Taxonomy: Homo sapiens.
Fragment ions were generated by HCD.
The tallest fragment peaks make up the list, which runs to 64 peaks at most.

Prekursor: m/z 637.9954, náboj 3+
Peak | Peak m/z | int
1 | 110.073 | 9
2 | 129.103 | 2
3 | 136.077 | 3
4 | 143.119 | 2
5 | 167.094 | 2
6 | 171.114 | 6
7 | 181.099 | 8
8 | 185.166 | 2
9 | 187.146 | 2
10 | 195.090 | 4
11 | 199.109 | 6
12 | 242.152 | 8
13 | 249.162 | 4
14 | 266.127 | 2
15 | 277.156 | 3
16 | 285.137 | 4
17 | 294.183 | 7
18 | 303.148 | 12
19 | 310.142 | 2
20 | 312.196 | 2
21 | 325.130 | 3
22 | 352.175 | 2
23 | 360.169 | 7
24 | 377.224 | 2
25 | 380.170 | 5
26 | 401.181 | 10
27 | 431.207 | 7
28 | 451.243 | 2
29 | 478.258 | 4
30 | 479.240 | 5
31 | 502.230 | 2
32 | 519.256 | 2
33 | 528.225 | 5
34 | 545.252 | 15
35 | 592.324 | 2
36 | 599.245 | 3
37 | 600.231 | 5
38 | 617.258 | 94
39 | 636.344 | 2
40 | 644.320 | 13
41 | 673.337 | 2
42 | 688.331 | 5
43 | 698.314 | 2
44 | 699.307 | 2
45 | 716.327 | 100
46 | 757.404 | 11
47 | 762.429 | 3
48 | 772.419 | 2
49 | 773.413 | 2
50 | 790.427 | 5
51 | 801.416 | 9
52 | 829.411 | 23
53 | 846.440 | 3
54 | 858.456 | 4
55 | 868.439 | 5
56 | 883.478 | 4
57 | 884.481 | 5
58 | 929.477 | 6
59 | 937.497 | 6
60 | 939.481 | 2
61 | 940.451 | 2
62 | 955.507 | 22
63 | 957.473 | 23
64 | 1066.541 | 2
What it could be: {"REDTDVLQPTLVNAGHF": 0.99}
Modifications: none; Formula: C83H130N24O28; Calculated mass: 1910.9486 Da; Taxon: Homo sapiens; Precursor neutral mass: 1910.964 Da; Stretches of unproven order: R1-D3, H16-F17
Peak identities: 110.07 (immonium H) | 167.09 (internal GH-CO) | 171.11 (internal PT-CO) | 181.10 (internal PT-H2O) | 195.09 (internal GH) | 199.11 (internal PT) | 242.15 (internal LQ) | 266.13 (internal AGH) | 285.14 (y2-H2O) | 294.18 (internal PTL-H2O) | 303.15 (y2) | 312.20 (internal PTL) | 360.17 (y3) | 380.17 (internal NAGH) | 401.18 (b3) | 431.21 (y4) | 478.26 (y9^2+) | 479.24 (b8^2+) | 502.23 (b4) | 519.26 (b9-NH3^2+) | 528.23 (y5-NH3) | 545.25 (y5) | 599.25 (b5-H2O) | 600.23 (b5-NH3) | 617.26 (b5) | 644.32 (y6) | 688.33 (a6) | 698.31 (b6-H2O) | 699.31 (b6-NH3) | 716.33 (b6) | 757.40 (y7) | 801.42 (a7) | 829.41 (b7) | 858.46 (y8) | 929.48 (a8) | 937.50 (y9-H2O) | 940.45 (b8-NH3) | 955.51 (y9) | 957.47 (b8) | 1066.54 (y10-NH3)